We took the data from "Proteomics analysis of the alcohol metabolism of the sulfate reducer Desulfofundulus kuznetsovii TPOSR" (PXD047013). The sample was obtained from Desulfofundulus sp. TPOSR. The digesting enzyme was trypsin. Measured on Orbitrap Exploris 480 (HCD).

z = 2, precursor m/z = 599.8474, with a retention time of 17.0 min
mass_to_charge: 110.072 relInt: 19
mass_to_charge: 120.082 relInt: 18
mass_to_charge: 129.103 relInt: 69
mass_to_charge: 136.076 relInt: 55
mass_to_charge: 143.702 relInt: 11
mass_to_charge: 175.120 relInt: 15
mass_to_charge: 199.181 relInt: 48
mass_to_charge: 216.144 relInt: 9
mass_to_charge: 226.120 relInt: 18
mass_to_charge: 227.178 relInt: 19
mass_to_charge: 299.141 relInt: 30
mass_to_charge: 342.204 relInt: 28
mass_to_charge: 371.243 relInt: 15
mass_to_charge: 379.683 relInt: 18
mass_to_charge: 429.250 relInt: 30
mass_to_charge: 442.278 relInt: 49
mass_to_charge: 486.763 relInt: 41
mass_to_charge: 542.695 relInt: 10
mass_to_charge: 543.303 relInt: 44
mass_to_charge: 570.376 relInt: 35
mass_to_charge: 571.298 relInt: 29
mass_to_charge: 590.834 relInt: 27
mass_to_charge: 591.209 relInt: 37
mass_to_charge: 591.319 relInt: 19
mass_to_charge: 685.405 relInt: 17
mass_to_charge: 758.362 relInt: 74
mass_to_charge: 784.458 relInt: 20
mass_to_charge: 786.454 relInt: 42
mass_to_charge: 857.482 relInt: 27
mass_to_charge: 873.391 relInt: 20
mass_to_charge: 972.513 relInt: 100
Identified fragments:
- 175.120: y1
- 442.278: y4
- 570.376: y5
- 685.405: y6
- 786.454: y7
- 857.482: y8
- 429.250: y8 2+
- 972.513: y9
- 486.763: y9 2+
- 543.303: y10 2+
- 227.178: b2
- 342.204: b3
- 199.181: a2
- 590.834: p-H2O 2+
Putative peptide: ILDATDKPLGR (very high)
Modified residues: none
Molecular formula: C52H91N15O17
Monoisotopic mass: 1197.6717 Da
Backbone bonds with an ion: 8 of 10
Measured neutral mass: 1197.680 Da